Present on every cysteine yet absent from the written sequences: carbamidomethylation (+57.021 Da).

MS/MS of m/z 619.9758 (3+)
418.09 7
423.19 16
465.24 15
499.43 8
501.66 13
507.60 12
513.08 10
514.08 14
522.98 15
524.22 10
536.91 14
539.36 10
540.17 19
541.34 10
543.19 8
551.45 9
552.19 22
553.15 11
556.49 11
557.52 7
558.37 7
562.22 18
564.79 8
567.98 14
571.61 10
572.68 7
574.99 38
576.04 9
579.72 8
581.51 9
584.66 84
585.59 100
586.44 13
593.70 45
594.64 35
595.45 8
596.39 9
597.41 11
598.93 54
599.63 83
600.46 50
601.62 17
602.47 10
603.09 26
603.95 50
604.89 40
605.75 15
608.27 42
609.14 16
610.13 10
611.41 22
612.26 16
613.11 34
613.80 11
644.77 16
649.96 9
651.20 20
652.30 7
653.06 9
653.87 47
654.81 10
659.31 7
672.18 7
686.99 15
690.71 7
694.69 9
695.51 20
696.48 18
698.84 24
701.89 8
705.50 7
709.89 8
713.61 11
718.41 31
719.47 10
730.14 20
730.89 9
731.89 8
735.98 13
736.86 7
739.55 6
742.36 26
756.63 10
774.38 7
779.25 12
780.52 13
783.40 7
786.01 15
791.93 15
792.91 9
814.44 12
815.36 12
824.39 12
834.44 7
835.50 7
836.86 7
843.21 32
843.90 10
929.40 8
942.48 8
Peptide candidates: unknown
Precursor neutral mass: 1856.906 Da

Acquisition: The proteins underwent trypsin digestion. For these spectra the fragmentation method was CID. Low-resolution MS/MS; allow 0.5 m/z on fragment masses.